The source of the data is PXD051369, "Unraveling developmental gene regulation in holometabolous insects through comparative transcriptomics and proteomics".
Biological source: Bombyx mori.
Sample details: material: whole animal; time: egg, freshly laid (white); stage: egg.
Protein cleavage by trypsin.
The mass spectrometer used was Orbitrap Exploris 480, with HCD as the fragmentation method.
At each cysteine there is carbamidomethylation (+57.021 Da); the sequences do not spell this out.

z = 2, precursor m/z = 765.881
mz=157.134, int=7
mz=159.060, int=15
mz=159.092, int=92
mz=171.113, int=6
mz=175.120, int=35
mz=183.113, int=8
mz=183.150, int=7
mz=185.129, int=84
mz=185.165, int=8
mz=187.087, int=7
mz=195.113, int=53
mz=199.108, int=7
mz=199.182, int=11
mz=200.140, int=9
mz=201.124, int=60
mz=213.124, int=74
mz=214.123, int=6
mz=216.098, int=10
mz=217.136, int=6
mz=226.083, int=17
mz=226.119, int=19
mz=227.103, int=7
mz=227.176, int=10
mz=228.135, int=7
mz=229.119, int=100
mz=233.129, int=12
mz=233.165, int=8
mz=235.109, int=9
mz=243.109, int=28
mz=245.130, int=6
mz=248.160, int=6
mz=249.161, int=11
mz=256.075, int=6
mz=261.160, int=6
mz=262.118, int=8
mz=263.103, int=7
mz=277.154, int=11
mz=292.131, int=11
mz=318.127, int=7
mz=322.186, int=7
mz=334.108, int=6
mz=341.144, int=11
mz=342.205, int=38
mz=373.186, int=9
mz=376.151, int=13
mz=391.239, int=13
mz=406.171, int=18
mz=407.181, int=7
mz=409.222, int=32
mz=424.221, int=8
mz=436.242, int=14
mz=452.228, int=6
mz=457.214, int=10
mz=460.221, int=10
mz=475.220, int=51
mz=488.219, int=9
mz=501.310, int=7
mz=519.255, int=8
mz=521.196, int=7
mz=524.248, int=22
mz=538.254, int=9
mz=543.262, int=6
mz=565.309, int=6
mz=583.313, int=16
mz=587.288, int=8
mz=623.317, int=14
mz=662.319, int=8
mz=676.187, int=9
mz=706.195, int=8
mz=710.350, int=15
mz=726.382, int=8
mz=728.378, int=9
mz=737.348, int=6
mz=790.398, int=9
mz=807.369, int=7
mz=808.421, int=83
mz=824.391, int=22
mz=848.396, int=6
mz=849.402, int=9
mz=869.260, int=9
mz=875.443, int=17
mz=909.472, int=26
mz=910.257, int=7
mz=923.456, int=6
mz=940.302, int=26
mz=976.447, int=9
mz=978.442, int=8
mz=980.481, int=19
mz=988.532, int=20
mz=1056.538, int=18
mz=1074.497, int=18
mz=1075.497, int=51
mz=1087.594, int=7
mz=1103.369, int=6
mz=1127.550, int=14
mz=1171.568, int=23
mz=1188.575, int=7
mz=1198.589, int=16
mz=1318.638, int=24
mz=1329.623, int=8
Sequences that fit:
1. (+26.02)-VSFDFTPQFSTTK - good, 90%
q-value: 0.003
Peaks accounted for: 248.16 y2 +TK | 436.24 y4 +ST | 583.31 y5 +F | 808.42 y7 +PQ | 909.47 y8 +T | 1056.54 y9 +F | 1171.57 y10 +D | 1318.64 y11 +F | 213.12 b2 +(+26.02)-VS | 475.22 b4 +FD | 195.11 b2-H2O | 457.21 b4-H2O | 185.13 a2 | 373.19 internal-PQF | 460.22 internal-PQFS | 662.32 internal-PQFSTT